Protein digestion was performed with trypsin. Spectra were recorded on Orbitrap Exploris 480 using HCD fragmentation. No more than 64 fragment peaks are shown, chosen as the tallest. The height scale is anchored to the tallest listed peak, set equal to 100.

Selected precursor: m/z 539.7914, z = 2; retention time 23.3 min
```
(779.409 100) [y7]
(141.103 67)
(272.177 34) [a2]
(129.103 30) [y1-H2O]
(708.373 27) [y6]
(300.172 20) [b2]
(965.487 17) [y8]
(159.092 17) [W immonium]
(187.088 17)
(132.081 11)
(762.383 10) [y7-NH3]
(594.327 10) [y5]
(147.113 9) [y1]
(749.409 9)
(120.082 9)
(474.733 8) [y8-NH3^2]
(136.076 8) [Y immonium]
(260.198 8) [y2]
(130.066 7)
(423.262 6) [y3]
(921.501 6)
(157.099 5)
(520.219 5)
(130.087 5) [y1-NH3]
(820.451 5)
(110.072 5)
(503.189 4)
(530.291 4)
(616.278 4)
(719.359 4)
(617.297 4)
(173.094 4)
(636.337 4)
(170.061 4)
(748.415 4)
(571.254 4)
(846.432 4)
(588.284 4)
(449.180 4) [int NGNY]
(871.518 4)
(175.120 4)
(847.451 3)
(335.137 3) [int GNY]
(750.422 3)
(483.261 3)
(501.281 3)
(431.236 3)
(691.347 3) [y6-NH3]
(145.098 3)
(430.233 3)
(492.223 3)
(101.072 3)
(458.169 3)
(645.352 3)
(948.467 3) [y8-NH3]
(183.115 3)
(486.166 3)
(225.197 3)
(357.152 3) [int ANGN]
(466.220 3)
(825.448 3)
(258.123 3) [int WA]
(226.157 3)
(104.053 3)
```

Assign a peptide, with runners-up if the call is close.
  LWANGNYLK, 0.99

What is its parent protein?
8-amino-7-oxononanoate synthase (DEACI_1361, A0A8S0W2I6), residues 301 to 309.

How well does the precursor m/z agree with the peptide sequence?
+7.0 ppm, based on a calculated m/z of 539.7876.

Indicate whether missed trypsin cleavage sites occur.
Missed cleavages: none.